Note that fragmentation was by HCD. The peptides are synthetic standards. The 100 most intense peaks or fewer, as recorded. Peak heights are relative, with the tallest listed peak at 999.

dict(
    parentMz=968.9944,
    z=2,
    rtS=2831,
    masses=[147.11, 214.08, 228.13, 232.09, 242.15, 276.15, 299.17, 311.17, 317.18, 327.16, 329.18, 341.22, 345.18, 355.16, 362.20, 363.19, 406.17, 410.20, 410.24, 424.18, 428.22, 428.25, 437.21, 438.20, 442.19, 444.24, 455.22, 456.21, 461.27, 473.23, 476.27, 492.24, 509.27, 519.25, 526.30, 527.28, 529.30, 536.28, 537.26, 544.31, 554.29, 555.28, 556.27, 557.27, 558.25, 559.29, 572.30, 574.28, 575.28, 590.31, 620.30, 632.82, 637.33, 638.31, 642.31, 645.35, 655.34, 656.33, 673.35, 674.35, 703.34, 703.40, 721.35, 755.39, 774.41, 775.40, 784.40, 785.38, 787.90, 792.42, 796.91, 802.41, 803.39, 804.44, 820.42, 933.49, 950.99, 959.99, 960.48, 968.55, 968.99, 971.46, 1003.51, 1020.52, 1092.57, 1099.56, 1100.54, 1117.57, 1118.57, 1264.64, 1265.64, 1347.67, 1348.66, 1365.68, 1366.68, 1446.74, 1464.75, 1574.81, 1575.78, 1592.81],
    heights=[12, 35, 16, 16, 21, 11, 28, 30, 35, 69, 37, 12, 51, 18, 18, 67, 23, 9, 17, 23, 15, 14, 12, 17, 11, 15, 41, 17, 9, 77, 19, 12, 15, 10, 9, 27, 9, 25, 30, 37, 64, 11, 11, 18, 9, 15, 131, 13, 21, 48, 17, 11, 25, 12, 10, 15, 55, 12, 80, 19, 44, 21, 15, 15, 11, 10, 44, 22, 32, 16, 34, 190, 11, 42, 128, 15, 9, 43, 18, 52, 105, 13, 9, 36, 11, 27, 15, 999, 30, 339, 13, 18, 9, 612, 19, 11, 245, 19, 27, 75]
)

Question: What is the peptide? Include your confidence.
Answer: GSSLQVTFPSETLNLSEK
Estimated probability: 99%

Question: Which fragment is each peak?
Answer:
1117.57,y10
1365.68,y12
1264.64,y11
1464.75,y13
802.41,b8-H2O
572.30,b6
820.42,b8
968.99,precursor²⁺
673.35,b7
473.23,b5
1592.81,y14
327.16,b4-H2O
363.19,y3
554.29,b6-H2O
655.34,b7-H2O
345.18,b4
590.31,y5
959.99,precursor-H2O²⁺
804.44,y7
455.22,b5-H2O
544.31,a6
329.18,internal SLQ
1020.52,y9
214.08,b3-H2O
317.18,a4
796.91,y14²⁺
787.90,y14-H2O²⁺
1118.57,y10 iso1
311.17,internal SLQ-H2O
1099.56,y10-H2O
1575.78,y14-NH3
242.15,internal LQ
703.40,y6
1366.68,y12 iso1
476.27,y4
674.35,b7 iso1
1574.81,b15
960.48,precursor-NH3²⁺
1347.67,b13
456.21,b5-NH3
228.13,internal QV
232.09,b3
792.42,a8
933.49,y8
559.29,y10²⁺
645.35,a7
1100.54,y10-NH3
428.25,internal SLQV
1265.64,y11 iso1
341.22,internal LQV
147.11,y1
656.33,b7-NH3
555.28,b6-NH3
276.15,y2
803.39,b8-NH3
632.82,y11²⁺
1446.74,y13-H2O
642.31,internal PSETLN
1348.66,b13 iso1

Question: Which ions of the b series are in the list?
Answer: b3, b4, b5, b6, b7, b8, b13 and b15.

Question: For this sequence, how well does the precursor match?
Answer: The calculated m/z is 968.9967, so the error is -2.4 ppm.

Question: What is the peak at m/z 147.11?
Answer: The signal at m/z 147.11 corresponds to y1, namely the last residue (K), charge 1+.

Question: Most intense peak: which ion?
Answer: It is y10 at m/z 1117.57: the last 10 residues (PSETLNLSEK), charge 1+.